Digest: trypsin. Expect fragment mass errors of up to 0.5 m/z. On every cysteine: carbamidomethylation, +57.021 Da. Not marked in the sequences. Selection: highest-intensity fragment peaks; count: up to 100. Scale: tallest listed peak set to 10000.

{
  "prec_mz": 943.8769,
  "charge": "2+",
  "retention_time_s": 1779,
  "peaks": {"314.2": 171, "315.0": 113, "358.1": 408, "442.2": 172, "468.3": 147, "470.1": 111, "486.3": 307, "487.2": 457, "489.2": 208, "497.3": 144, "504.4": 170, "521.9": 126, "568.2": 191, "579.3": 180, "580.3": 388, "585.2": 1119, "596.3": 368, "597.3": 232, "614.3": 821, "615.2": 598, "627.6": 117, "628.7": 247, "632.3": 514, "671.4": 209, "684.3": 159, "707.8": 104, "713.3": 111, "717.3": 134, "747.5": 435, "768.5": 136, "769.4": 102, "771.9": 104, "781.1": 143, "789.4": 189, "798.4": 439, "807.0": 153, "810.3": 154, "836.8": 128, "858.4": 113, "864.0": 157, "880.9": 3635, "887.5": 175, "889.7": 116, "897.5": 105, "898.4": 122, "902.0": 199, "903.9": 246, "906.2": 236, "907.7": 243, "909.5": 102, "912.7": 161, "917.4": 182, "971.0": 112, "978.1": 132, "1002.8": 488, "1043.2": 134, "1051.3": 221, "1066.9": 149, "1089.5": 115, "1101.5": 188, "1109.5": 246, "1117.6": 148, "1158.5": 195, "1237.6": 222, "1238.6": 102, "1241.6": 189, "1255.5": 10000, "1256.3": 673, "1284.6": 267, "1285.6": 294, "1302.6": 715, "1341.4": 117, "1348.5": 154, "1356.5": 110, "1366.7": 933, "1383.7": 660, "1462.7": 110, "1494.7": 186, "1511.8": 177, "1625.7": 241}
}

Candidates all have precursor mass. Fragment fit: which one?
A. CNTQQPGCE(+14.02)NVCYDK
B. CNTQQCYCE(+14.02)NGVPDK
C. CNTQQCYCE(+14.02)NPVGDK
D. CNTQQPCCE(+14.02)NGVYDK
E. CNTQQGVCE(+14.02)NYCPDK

A, sequence CNTQQPGCE(+14.02)NVCYDK. Match counts for b and y ions: 18 for A, 10 for B, 10 for C, 13 for D and 10 for E.

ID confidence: 90%
Assignments:
* 358.1 = b3-H2O
* 486.3 = b4-H2O
* 487.2 = b4-NH3
* 585.2 = y4
* 614.3 = b5-H2O
* 632.3 = b5
* 747.5 = y12-H2O^2
* 798.4 = y6
* 1237.6 = y10-H2O
* 1255.5 = y10
* 1256.3 = y10+i
* 1284.6 = b11-H2O
* 1285.6 = b11-NH3
* 1302.6 = b11
* 1366.7 = y11-NH3
* 1383.7 = y11
* 1625.7 = b13